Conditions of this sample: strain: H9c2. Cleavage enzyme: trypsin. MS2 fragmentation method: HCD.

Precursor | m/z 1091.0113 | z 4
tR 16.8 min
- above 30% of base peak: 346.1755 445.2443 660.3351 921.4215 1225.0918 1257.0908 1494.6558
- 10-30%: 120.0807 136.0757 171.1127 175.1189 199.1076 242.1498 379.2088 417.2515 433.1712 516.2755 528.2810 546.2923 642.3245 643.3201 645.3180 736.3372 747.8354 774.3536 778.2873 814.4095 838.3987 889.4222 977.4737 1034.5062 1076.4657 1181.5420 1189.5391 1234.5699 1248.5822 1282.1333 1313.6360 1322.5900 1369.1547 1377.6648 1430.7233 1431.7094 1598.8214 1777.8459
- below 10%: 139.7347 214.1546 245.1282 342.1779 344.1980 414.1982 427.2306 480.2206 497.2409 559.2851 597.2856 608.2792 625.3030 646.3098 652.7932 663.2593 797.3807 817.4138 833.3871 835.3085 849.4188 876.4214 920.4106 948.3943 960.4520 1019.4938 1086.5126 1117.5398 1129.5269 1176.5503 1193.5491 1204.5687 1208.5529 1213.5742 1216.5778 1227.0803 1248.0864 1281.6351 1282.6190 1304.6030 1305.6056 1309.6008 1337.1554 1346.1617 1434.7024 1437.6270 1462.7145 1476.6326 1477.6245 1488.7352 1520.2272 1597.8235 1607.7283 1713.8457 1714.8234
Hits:
1) TPFVTNPGYDTEN(deam)GIQLPGTSHQQPSVGQQM(ox)IFEEHGFR: high
Modifications: deamidation on N13 and oxidation on M31
Precursor error: +0.7 ppm
Matched intensity: 73%
Bonds covered: 27 of 38
Precursor neutral mass: 4360.016 Da
Stretches of unproven order: T1-P2, P7-G8, D10-T11, G19-T20, S21-Q24, P25-S26, G28-Q29, E35-H36, G37-F38
Fragment annotation: 120.08 (immonium F), 136.08 (immonium Y), 171.11 (a2), 175.12 (y1), 199.11 (b2), 214.15 (int. IQ-28), 242.15 (int. IQ), 245.13 (int. PF), 344.20 (int. PFV), 346.18 (b3), 379.21 (y3), 414.20 (int. N(deam)GIQ), 417.25 (a4), 427.23 (b4-18), 433.17 (int. PGYD), 445.24 (b4), 480.22 (int. PGTSH), 528.28 (b5-18), 546.29 (b5), 559.29 (int. PFVTN), 608.28 (int. PGTSHQ), 642.32 (b6-18), 645.32 (y5), 660.34 (b6), 663.26 (int. PGYDTE), 747.84 (y12^2+), 774.35 (y6), 797.38 (y13^2+), 814.41 (b8), 838.40 (y22^3+), 889.42 (y15^2+), 921.42 (y7), 960.45 (b9-17), 977.47 (b9), 1034.51 (y8), 1086.51 (p-18^4+), 1117.54 (y9-64), 1129.53 (y19^2+), 1181.54 (y9), 1193.55 (b11), 1208.55 (y21^2+), 1225.09 (y22-64^2+), 1234.57 (y33^3+), 1248.09 (y22-18^2+), 1248.58 (y22-17^2+), 1257.09 (y22^2+), 1281.64 (y23-64^2+), 1282.13 (y23-64^2+ M+1), 1309.60 (y10), 1313.64 (y23^2+), 1322.59 (b12), 1369.15 (y24-17^2+), 1377.66 (y24^2+), 1437.63 (b13), 1476.63 (b14-18), 1477.62 (b14-17), 1494.66 (b14), 1520.23 (y27^2+), 1607.73 (b15), 1713.85 (y15-64), 1777.85 (y15)